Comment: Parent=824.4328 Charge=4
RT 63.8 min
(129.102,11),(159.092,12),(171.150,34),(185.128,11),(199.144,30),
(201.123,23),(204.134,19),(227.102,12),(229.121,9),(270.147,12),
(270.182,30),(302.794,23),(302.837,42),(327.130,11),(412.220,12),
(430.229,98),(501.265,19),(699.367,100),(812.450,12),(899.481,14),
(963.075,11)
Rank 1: VVALSSAAADNAISIADLQIWSAQSIPTAPEGK
Confidence: 0.90
Next best: none
Modified residues: none
Formula: C145H236N38O49
Cleavages seen: 8 of 32
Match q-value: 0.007
Protein match: Galactose oxidase (ALT_3262, A0AAN4PGI6)
Position in protein: 176-208
Neutral mass: 3293.702 Da
Order taken from the database: L4-Q24, P27-T28, P30-E31, G32-K33
Fragment annotation:
| m/z | ion |
|---|---|
| 129.102 | y1-H2O |
| 159.092 | W immonium |
| 171.150 | a2 |
| 185.128 | internal-AL |
| 199.144 | b2 |
| 201.123 | internal-LS |
| 204.134 | y2 |
| 227.102 | internal-PE |
| 270.147 | internal-PTA |
| 270.182 | b3 |
| 412.220 | y4-H2O |
| 430.229 | y4 |
| 501.265 | y5 |
| 699.367 | y7 |
| 812.450 | y8 |
| 899.481 | y9 |

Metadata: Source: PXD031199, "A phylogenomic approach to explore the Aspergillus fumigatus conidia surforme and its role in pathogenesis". Sample conditions: material: conidial surface peptides (trypsin shaving); medium: potato dextrose agar. Proteolysis was carried out with trypsin. The instrument was Q Exactive HF.